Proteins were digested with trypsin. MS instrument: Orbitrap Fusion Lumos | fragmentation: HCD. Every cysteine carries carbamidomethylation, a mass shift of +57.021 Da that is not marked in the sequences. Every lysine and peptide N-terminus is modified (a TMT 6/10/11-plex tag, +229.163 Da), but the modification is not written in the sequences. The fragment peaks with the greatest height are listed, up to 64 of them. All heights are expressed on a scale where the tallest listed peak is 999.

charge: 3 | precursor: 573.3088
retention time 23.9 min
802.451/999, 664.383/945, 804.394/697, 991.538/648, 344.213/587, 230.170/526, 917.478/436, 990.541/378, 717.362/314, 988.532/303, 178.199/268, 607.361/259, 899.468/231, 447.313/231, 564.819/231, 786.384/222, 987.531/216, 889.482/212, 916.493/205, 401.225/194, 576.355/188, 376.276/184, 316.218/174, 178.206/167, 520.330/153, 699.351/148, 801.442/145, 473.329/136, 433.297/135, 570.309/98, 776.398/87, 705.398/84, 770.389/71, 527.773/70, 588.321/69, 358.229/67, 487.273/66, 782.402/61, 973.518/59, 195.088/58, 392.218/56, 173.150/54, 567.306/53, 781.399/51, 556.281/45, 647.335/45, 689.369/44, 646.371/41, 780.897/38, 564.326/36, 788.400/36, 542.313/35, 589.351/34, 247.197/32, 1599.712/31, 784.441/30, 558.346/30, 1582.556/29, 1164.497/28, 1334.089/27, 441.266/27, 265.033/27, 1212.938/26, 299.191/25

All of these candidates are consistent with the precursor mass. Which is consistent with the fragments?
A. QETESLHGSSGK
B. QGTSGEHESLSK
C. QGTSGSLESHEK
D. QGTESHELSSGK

A

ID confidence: confident, 99%
Ion assignments: y1 = 376.276 | y2 = 433.297 | y3 = 520.330 | y4 = 607.361 | y5 = 664.383 | y6 = 801.442 | y6++ = 401.225 | b1 = 358.229 | b2 = 487.273 | b3 = 588.321 | b4 = 717.362 | b5 = 804.394 | b6 = 917.478 | b7++ = 527.773 | b8++ = 556.281 | y4-H2O = 589.351 | y5-H2O = 646.371 | y6-H2O++ = 392.218 | b3-H2O = 570.309 | b4-H2O = 699.351 | b5-H2O = 786.384 | b6-H2O = 899.468 | a4 = 689.369 | a5 = 776.398 | a6 = 889.482 | parent-H2O+++ = 567.306 | int(HG) = 195.088 | intact tag = 230.170